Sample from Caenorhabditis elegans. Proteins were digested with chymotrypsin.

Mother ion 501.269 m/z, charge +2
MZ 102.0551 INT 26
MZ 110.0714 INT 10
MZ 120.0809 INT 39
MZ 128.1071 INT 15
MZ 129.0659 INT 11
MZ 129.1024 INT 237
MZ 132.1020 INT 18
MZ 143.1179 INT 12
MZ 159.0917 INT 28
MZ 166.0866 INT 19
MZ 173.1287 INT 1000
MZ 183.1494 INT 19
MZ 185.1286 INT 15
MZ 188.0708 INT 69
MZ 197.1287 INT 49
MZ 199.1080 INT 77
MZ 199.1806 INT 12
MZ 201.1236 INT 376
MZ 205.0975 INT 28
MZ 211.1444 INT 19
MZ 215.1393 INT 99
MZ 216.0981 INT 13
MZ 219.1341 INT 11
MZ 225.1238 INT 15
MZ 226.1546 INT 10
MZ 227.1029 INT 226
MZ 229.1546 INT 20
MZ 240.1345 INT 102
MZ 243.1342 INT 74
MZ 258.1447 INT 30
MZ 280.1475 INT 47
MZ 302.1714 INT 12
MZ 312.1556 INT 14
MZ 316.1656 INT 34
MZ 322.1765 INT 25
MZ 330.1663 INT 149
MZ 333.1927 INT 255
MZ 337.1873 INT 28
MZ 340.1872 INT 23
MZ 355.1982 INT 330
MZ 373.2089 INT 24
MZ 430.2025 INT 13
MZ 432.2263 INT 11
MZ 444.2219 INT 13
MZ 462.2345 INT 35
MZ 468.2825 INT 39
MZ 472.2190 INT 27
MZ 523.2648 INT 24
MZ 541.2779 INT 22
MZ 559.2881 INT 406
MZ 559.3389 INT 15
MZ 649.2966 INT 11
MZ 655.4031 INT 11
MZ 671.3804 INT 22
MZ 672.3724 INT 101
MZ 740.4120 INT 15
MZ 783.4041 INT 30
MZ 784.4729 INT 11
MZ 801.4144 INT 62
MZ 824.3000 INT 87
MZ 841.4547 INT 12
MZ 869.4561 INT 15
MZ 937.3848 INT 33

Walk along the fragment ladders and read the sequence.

Neutral precursor mass: 1000.523 Da, from m/z 501.269 at charge 2+.

Reading the y ions from the C-terminus, with water plus a proton (19.018) as the start:
y1 205.0975: +186.0797 = W
y2 333.1927: +128.0952 = K
y3 462.2345: +129.0418 = E
y4 559.2881: +97.0536 = P
y5 672.3724: +113.0843 = L/I
y6 801.4144: +129.0420 = E
Between the last y ion and the whole peptide (MH+): 200.12 = a gap that fits L/I + S, or T + V (order open)

From the N-terminus, the b series, with one proton (1.007) as its origin:
b2 201.1236: +200.1163 = a gap that fits L/I + S, or T + V (order open)
b3 330.1663: +129.0427 = E

Reading, N- to C-terminus: [gap 200.1163]ELPEKW (unresolved stretches are given as masses). Any L could be I.

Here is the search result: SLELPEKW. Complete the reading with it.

200.1163 = SL (calculated 200.116)
Whole peptide: calculated 1000.523 Da, measured 1000.523.

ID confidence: very high, 99%
Peaks accounted for: imm(E) at 102.0551 | imm(W) at 159.0917 | a2 at 173.1287 | internal-LP-CO at 183.1494 | internal-PE-CO at 199.1080 | b2 at 201.1236 | y1 at 205.0975 | internal-LP at 211.1444 | internal-LE-CO at 215.1393 | internal-LE-H2O at 225.1238 | internal-PE at 227.1029 | internal-EK-H2O at 240.1345 | internal-LE at 243.1342 | internal-EK at 258.1447 | y4²⁺ at 280.1475 | a3 at 302.1714 | b3-H2O at 312.1556 | y2-NH3 at 316.1656 | internal-ELP-H2O at 322.1765 | b3 at 330.1663 | y2 at 333.1927 | internal-PEK-H2O at 337.1873 | internal-ELP at 340.1872 | internal-PEK at 355.1982 | y3-H2O at 444.2219 | y3 at 462.2345 | internal-LPEK at 468.2825 | y4-H2O at 541.2779 | y4 at 559.2881 | y5 at 672.3724 | y6-H2O at 783.4041 | y6 at 801.4144